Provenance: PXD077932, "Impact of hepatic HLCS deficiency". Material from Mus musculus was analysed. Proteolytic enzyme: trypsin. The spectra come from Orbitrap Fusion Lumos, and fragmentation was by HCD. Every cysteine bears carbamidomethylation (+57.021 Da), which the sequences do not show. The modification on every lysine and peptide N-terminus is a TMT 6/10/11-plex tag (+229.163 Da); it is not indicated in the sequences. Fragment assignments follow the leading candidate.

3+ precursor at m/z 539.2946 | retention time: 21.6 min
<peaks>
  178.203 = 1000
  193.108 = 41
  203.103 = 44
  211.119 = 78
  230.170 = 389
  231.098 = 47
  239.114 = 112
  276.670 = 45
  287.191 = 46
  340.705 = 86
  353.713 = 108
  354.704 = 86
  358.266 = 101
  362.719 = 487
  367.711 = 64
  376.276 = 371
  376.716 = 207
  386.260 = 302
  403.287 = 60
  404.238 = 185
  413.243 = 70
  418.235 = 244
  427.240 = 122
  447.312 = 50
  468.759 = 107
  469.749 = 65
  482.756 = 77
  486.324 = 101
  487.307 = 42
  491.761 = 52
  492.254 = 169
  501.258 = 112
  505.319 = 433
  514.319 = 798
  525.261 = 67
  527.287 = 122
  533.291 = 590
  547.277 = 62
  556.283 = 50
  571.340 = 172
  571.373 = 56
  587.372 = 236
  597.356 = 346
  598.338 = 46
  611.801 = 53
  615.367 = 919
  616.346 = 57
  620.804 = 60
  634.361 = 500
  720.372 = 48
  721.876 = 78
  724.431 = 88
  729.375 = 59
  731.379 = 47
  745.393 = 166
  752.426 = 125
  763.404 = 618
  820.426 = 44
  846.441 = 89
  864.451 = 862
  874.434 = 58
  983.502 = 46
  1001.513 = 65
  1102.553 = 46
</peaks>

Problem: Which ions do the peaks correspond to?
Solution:
615.367  b4
864.451  y5
514.319  b3
763.404  y4
533.291  precursor-H2O+++
634.361  y3
505.319  y2
230.170  whole tag
376.276  y1
597.356  b4-H2O
386.260  b2
418.235  b6-H2O++
587.372  a4
376.716  b5++
492.254  y6-H2O++
745.393  y4-H2O
752.426  b5
427.240  b6++
239.114  internal TH
501.258  y6++
358.266  a2
486.324  a3
846.441  y5-H2O
724.431  a5
211.119  internal TH-CO
482.756  b7-H2O++
1001.513  y6
367.711  b5-H2O++
547.277  b8-H2O++
620.804  b9++
616.346  y3-H2O
611.801  b9-H2O++
491.761  b7++
556.283  b8++
231.098  internal TE
983.502  y6-H2O
1102.553  y7
287.191  b1
598.338  b4-NH3
203.103  internal TE-CO
487.307  y2-H2O

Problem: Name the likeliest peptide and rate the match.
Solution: GVQTHTEEEK
Confidence: 99%

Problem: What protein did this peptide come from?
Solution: Follistatin-related protein 1 (Fstl1, Q62356), residues 272 to 281.

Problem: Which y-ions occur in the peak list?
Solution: y1, y2, y3, y4, y5, y6 and y7.

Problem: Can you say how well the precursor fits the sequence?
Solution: Calculated m/z: 539.2946; error: 0.0 ppm.